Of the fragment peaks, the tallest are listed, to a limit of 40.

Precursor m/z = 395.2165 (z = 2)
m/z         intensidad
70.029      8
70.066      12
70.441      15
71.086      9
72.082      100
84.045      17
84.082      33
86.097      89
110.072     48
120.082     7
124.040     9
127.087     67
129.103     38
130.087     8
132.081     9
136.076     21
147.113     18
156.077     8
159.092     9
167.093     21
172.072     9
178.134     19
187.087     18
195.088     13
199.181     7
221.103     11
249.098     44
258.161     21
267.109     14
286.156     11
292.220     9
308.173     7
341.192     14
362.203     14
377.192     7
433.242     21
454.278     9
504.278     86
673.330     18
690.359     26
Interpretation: VWAAGGTK (secure)
PTMs: none
Elemental formula: C36H56N10O10
Theoretical neutral mass: 788.4181 Da
Intensity explained: 44%
Backbone bonds with an ion: 5 of 7
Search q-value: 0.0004
Precursor neutral mass: 788.418 Da
Peak labels: y1 = 147.113, y4 = 362.203, y5 = 433.242, y6 = 504.278, y7 = 690.359, b2 = 286.156, y1-H2O = 129.103, y1-NH3 = 130.087, y7-NH3 = 673.330, a2 = 258.161, immonium V = 72.082, immonium K-NH3 = 84.082, immonium W = 159.092

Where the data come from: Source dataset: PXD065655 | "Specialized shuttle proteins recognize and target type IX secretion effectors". This one is from Flavobacterium johnsoniae. Sample conditions: strain: CJ1827 (streptomycin-resistant derivative of ATCC 17061); material: cell lysate; medium: Casitone Yeast Extract (CYE); extract: anti-GFP co-immunoprecipitation after DSSO cross-linking. The digest was prepared with trypsin. Instrument of acquisition: Q Exactive Plus. Fragment peaks have been charge-reduced to 1+ wherever their charge could be determined.